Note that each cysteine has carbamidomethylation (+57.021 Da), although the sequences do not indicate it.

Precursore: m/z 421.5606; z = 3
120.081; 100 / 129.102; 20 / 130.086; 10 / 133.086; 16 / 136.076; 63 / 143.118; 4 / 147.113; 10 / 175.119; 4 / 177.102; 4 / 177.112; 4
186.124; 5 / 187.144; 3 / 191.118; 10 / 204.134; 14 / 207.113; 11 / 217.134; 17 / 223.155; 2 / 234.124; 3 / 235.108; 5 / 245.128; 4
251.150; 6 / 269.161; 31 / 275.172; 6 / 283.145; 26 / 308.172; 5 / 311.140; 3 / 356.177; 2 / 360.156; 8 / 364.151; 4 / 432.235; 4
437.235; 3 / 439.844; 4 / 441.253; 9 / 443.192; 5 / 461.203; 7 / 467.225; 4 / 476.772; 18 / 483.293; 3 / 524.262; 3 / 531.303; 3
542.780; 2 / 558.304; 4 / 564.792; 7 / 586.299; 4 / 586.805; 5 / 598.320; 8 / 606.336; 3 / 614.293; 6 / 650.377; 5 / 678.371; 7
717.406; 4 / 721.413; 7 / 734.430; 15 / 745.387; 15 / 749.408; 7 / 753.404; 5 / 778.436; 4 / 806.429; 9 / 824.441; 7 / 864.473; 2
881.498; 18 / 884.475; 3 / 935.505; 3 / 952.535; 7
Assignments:
120.081,imm(F)
129.102,y1-H2O
130.086,y1-NH3
136.076,imm(Y)
147.113,y1
186.124,y2-H2O
204.134,y2
207.113,internal YA-CO
235.108,internal YA
275.172,y3
283.145,a2
311.140,b2
432.235,internal AFGR
441.253,y8^2
476.772,y9^2
558.304,y10^2
717.406,y7-NH3
734.430,y7
864.473,y8-NH3
881.498,y8
935.505,y9-NH3
952.535,y9
Leading candidate: FYAFGRVFAGK - very strong
Modified residues: none
Calculated mass: 1261.6608 Da
Error: -0.6 ppm
Share of listed intensity explained: 57%
Bonds covered: 7 of 10
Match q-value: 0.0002
Source protein: Eukaryotic translation elongation factor 2 (eEF2, P13060)
Protein's organism: Drosophila melanogaster
Order not shown by the fragments: G5-F8

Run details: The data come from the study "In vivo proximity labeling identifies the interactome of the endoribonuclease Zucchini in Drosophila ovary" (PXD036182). Organism of origin: Drosophila melanogaster. The sample: material: ovary; genotype: transgenic Zucchini-TurboID; treatment: bait: Zucchini-TurboID; extract: streptavidin-enriched biotinylated peptides. Protease for the digest: trypsin. Instrument: Orbitrap Eclipse; fragmentation: HCD.